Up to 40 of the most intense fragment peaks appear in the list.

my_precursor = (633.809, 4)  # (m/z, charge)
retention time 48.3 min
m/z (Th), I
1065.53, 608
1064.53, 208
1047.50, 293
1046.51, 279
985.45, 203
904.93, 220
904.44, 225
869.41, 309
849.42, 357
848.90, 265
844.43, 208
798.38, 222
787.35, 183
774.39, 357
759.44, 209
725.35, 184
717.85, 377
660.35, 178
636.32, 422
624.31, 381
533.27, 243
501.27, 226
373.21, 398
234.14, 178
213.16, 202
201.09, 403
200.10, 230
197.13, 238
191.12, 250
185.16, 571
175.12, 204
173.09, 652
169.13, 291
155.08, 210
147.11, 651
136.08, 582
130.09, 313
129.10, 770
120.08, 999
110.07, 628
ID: DRVSALERESQYLMESHPEQK
Estimated probability: 90%
Bond coverage: 6 of 20
Protein's organism: Mus musculus
Order not fixed by the main ion series: D1-Q11, M14-E15, S16-H17, P18-Q20
Fragment ions:
mz,ion
147.11,y1 +K
501.27,y4 +PEQ
985.45,y8
636.32,b11^2
717.85,b12^2 +Y
774.39,b13^2 +L
904.44,b15^2 +ME
129.10,y1-18
130.09,y1-17
110.07,H immonium
136.08,Y immonium

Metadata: Organisms in this study: Homo sapiens and Mus musculus. Peptides were produced with trypsin as the protease. Fragmentation by HCD.